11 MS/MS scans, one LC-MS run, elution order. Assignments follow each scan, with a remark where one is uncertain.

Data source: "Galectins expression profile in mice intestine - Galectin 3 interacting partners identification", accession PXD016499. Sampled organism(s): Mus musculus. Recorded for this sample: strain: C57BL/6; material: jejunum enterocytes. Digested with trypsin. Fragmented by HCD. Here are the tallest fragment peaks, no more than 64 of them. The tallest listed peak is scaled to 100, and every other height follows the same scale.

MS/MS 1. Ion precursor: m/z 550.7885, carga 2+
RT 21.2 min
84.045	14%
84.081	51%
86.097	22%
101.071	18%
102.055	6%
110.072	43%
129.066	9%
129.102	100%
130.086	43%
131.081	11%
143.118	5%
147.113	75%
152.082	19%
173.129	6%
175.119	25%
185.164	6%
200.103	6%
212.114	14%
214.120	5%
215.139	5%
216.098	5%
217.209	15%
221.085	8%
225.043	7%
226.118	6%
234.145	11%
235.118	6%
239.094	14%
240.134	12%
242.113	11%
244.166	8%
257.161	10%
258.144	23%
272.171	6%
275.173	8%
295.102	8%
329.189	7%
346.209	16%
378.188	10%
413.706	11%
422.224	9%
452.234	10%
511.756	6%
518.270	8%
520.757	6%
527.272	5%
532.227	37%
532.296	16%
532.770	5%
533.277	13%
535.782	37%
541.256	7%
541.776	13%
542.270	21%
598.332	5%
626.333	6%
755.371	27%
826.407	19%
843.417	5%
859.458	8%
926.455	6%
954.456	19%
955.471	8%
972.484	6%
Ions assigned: 147.113 (y1), 275.173 (y2), 346.209 (y3), 859.458 (y7), 242.113 (b2), 626.333 (b5), 755.371 (b6), 378.188 (b6^2+), 826.407 (b7), 413.706 (b7^2+), 954.456 (b8), 129.102 (y1-18), 130.086 (y1-17), 257.161 (y2-18), 258.144 (y2-17), 214.120 (a2), 598.332 (a5), 542.270 (precursor-17^2+), 84.045 (Imm-E-18), 84.081 (Imm-K-17), 86.097 (Imm-L/I), 101.071 (Imm-Q), 102.055 (Imm-E)
Proposed sequence: [+26.0157]-SQDRLEAQK
Match probability: 0.80
Other candidates: other [0.20]
Observed mass: 1099.562 Da

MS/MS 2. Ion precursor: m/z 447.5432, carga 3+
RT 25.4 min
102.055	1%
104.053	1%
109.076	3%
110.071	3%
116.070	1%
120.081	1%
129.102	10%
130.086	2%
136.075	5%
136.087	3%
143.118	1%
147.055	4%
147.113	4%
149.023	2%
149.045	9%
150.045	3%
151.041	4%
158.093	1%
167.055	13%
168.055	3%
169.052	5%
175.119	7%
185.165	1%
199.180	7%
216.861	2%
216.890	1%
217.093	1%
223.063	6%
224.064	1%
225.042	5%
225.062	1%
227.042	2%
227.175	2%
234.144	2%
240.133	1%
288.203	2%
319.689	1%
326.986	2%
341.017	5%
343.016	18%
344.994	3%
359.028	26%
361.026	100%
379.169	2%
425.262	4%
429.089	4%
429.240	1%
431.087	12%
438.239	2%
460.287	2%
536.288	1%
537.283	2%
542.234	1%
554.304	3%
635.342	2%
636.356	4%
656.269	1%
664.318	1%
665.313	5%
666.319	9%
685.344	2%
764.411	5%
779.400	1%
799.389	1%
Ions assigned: 175.119 (y1), 288.203 (y2), 425.262 (y3), 554.304 (y4), 685.344 (y5), 799.389 (y6), 379.169 (b3), 542.234 (b4), 158.093 (y1-17), 536.288 (y4-18), 537.283 (y4-17), 136.087 (a1), 102.055 (Imm-E), 104.053 (Imm-M), 110.071 (Imm-H), 136.075 (Imm-Y)
Proposed sequence: [+26.0157]-HTNYNMEHIR
Match probability: 0.35
Other candidates: other [0.65]
Observed mass: 1339.608 Da

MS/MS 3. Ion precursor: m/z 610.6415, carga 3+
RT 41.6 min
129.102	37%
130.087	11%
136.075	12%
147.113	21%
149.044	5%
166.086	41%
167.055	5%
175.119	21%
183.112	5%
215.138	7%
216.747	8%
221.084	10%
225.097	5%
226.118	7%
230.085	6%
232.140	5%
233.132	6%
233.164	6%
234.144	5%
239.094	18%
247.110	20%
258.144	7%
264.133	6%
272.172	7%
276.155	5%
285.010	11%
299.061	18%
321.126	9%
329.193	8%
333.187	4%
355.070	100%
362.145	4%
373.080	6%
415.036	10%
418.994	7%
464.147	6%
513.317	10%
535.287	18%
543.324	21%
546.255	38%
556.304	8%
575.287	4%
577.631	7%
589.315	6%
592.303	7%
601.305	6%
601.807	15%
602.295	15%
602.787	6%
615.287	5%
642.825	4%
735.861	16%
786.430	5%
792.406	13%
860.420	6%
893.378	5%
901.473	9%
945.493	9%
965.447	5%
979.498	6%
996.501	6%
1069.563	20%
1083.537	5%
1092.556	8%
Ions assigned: 175.119 (y1), 543.324 (y5), 901.473 (y8), 1069.563 (y10), 535.287 (y10^2+), 592.303 (y11^2+), 642.825 (y12^2+), 735.861 (y14^2+), 792.406 (y15^2+), 247.110 (b2), 546.255 (b5), 183.112 (b2-64)
Proposed sequence: VM[+15.9949]LGETNPADS[+27.9949]KPGTIR
Match probability: 0.85
Other candidates: other [0.15]
Observed mass: 1828.903 Da

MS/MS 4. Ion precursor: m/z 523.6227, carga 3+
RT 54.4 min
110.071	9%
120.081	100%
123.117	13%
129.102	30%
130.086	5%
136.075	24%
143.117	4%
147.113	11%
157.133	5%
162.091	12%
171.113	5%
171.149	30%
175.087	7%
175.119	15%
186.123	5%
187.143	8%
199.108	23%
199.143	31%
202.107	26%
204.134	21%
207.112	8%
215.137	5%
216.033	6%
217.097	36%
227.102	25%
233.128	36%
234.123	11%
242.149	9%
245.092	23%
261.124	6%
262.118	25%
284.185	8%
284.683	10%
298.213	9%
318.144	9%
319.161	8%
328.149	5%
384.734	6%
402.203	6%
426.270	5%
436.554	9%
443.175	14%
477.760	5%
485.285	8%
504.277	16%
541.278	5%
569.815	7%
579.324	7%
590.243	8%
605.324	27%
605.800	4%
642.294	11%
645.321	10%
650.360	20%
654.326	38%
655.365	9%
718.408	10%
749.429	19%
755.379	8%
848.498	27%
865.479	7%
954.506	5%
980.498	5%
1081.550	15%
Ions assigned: 175.119 (y1), 642.294 (y6), 755.379 (y7), 954.506 (y9), 477.760 (y9^2+), 569.815 (y11^2+), 261.124 (b2), 318.144 (b3), 233.128 (a2), 110.071 (Imm-H), 136.075 (Imm-Y)
Proposed sequence: [+26.0157]-AYGLALAKLGHASDR
Match probability: 0.65
Other candidates: other [0.35]
Observed mass: 1567.846 Da

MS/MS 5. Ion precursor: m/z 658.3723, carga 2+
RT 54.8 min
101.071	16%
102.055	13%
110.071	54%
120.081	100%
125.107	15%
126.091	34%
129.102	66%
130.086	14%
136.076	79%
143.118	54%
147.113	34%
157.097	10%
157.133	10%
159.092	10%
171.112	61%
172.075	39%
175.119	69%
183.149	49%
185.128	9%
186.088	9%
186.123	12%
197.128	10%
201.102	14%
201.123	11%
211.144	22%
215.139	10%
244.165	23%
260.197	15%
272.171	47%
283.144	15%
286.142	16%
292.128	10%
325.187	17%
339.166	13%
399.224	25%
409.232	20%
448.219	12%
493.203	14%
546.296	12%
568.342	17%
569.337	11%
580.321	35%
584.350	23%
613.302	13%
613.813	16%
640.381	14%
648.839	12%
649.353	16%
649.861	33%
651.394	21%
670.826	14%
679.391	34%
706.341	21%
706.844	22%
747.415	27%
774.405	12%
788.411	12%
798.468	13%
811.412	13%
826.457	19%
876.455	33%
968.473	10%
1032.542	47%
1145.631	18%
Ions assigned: 175.119 (y1), 584.350 (y6), 747.415 (y7), 876.455 (y8), 1032.542 (y10), 1145.631 (y11), 171.112 (b1), 143.118 (a1), 649.861 (precursor-17^2+), 286.142 (int GVE), 399.224 (int LGVE), 102.055 (Imm-E), 136.076 (Imm-Y)
Proposed sequence: [+42.0106]-KLGVEYGPAAIR
Match probability: 0.80
Other candidates: other [0.20]
Observed mass: 1314.730 Da

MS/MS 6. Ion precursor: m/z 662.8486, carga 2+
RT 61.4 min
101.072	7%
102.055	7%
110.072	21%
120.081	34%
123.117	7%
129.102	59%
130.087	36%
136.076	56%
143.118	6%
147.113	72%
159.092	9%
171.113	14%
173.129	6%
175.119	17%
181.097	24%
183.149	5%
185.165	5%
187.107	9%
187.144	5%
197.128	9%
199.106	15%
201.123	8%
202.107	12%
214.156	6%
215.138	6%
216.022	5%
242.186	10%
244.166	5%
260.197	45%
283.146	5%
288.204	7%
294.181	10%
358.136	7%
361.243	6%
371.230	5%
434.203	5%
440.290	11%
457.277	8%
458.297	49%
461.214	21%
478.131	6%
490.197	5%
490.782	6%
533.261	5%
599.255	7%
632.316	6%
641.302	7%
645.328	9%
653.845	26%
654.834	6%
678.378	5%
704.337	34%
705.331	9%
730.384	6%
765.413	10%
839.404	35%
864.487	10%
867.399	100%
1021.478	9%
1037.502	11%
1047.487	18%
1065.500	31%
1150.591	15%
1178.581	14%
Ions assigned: 147.113 (y1), 260.197 (y2), 361.243 (y3), 458.297 (y4), 678.378 (y6), 765.413 (y7), 864.487 (y8), 461.214 (b3), 704.337 (b6), 867.399 (b7), 434.203 (b7^2+), 1065.500 (b9), 1178.581 (b10), 129.102 (y1-18), 130.087 (y1-17), 242.186 (y2-18), 440.290 (y4-18), 1047.487 (b9-18), 839.404 (a7), 1037.502 (a9), 1150.591 (a10), 653.845 (precursor-18^2+), 171.113 (int PT-28), 181.097 (int PT-18), 187.107 (int VS), 187.144 (int TL-28), 197.128 (int TL-18), 199.106 (int PT), 215.138 (int TL), 120.081 (Imm-F), 136.076 (Imm-Y)
Proposed sequence: [+42.0106]-RFDVSGYPTLK
Match probability: 0.80
Other candidates: other [0.20]
Observed mass: 1323.683 Da

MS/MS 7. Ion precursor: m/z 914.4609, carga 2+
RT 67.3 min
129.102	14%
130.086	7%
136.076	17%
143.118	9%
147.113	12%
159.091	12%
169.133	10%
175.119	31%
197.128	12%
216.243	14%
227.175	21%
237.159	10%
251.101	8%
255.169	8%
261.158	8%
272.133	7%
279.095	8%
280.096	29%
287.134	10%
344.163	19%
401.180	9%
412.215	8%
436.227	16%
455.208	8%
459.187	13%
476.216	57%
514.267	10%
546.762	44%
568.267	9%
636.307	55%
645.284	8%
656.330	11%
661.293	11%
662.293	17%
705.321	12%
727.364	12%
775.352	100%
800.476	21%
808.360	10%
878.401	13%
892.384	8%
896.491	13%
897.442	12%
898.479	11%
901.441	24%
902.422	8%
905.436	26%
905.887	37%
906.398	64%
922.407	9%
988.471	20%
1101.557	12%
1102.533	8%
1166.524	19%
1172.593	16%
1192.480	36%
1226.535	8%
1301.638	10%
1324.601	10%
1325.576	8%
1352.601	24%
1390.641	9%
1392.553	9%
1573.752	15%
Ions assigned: 147.113 (y1), 568.267 (y4), 705.321 (y5), 901.441 (y7), 988.471 (y8), 1101.557 (y9), 1172.593 (y10), 1301.638 (y11), 1573.752 (y14), 255.169 (b2), 656.330 (b6), 727.364 (b7), 129.102 (y1-18), 130.086 (y1-17), 237.159 (b2-18), 227.175 (a2), 136.076 (Imm-Y)
Proposed sequence: [+42.0106]-VLGSQEALSPVHYEEK
Match probability: 0.80
Other candidates: other [0.20]
Observed mass: 1826.907 Da

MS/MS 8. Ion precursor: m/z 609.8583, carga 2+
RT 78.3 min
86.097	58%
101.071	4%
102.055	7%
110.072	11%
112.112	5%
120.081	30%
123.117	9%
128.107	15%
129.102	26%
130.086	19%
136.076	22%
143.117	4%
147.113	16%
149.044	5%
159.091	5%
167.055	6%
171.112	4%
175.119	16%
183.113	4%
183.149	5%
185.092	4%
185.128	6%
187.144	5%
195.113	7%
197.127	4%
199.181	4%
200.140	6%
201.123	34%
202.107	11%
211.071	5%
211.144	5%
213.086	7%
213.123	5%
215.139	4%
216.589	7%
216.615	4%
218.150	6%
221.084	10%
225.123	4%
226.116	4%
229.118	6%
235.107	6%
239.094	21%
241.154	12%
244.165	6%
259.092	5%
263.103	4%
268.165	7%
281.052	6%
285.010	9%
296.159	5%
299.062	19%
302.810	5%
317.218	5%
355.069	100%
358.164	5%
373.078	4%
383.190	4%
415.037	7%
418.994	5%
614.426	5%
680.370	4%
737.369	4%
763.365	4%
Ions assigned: 147.113 (y1), 218.150 (y2), 317.218 (y3), 614.426 (y6), 213.123 (b2), 129.102 (y1-18), 130.086 (y1-17), 200.140 (y2-18), 201.123 (y2-17), 195.113 (b2-18), 296.159 (b3-18), 128.107 (a1), 185.128 (a2), 86.097 (Imm-L/I), 101.071 (Imm-Q), 136.076 (Imm-Y)
Proposed sequence: [+42.0106]-IGTYQLAIVAK
Match probability: 0.80
Other candidates: other [0.20]
Observed mass: 1217.702 Da

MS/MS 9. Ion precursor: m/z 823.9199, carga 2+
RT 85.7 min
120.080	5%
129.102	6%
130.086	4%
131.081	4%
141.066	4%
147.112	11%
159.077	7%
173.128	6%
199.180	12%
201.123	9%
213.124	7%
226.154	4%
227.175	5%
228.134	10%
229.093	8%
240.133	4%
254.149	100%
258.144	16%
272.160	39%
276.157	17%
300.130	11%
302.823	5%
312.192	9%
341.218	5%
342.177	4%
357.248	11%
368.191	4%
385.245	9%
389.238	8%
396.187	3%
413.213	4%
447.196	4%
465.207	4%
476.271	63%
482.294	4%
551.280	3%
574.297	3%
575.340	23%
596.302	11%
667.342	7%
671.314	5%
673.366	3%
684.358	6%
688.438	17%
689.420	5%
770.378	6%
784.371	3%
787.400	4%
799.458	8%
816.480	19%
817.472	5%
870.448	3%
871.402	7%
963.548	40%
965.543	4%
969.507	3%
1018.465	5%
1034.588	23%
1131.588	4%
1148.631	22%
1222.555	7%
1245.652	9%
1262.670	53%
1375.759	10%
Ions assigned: 784.371 (y7), 871.402 (y8), 1018.465 (y9), 1222.555 (y11), 213.124 (b2), 312.192 (b3), 482.294 (b5), 120.080 (Imm-F)
Proposed sequence: [+42.0106]-LGVLGFFSTGDQHAR
Match probability: 0.35
Other candidates: other [0.65]
Observed mass: 1645.825 Da

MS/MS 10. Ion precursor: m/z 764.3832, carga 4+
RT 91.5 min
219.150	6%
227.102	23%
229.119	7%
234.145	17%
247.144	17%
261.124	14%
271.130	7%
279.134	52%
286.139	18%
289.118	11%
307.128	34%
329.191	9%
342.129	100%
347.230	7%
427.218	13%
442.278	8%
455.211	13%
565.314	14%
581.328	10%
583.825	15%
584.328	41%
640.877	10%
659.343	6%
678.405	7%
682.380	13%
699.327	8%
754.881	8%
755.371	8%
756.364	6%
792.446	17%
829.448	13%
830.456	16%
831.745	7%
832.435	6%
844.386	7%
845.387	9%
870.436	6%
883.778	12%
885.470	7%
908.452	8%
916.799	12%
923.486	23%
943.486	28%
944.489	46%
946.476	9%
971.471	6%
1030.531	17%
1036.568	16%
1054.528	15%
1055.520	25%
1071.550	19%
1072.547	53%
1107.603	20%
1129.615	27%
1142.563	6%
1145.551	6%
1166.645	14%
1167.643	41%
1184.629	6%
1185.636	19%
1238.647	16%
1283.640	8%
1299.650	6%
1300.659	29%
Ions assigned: 329.191 (y3), 442.278 (y4), 678.405 (y6), 792.446 (y7), 923.486 (y8), 1036.568 (y9), 1107.603 (y10), 1238.647 (y11), 832.435 (y15^2+), 831.745 (y23^3+), 883.778 (y25^3+), 916.799 (y26^3+), 307.128 (b2), 289.118 (b2-18), 279.134 (a2)
Proposed sequence: [+42.0106]-TYVGVVDGEKEGDSPQLMAIMNHVLGPR
Match probability: 0.35
Other candidates: other [0.65]
Observed mass: 3053.504 Da

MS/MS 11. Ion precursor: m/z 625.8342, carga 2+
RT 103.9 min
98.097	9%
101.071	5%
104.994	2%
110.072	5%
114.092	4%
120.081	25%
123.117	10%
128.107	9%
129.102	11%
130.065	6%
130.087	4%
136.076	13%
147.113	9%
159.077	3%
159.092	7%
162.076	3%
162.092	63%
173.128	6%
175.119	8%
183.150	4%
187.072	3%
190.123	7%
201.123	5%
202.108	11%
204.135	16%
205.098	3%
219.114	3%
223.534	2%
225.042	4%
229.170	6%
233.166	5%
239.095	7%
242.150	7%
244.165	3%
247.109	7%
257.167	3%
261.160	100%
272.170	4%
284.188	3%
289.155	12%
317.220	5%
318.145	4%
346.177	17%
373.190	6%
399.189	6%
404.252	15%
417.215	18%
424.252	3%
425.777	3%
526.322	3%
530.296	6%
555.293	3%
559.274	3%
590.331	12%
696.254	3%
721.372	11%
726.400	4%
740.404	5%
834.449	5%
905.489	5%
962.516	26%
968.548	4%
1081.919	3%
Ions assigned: 147.113 (y1), 204.135 (y2), 317.220 (y3), 404.252 (y4), 590.331 (y5), 721.372 (y6), 834.449 (y7), 905.489 (y8), 962.516 (y9), 289.155 (b2), 346.177 (b3), 417.215 (b4), 530.296 (b5), 129.102 (y1-18), 130.087 (y1-17), 98.097 (a1), 261.160 (a2), 173.128 (int SL-28), 201.123 (int SL), 242.150 (int GAL), 373.190 (int GALM), 136.076 (Imm-Y), 159.092 (Imm-W)
Proposed sequence: [+26.0157]-VYGALMWSLGK
Match probability: 0.90
Observed mass: 1249.654 Da